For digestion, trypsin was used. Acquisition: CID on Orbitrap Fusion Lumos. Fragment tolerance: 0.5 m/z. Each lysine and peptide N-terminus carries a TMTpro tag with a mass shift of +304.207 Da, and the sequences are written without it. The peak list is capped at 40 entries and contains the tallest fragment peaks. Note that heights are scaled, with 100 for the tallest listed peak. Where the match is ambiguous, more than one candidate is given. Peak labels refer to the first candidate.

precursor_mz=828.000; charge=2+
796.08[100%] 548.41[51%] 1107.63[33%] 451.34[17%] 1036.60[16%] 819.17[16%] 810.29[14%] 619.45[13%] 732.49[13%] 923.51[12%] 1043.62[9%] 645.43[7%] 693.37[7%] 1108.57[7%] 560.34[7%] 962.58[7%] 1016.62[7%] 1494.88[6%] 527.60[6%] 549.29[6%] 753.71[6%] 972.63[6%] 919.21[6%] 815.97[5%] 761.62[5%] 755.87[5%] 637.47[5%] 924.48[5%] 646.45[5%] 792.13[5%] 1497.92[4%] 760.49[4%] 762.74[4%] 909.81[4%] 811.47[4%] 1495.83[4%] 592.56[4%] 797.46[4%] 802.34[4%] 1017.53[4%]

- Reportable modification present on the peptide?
  Yes. Modification(s): oxidation on M2.

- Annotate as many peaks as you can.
  451.34 y1+ +K
548.41 y2+ +P
619.45 y3+ +A
732.49 y4+ +L
962.58 y6+ +MV
693.37 b3+ +QM[+15.9949]I
923.51 b5+ +MV
1036.60 b6+ +L
1107.63 b7+ +A
819.17 precursor-H2O++
549.29 y2+ M+1
924.48 b5+ M+1
1108.57 b7+ M+1

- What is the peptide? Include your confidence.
  QM[+15.9949]IMVLAPK
Estimated probability: 0.98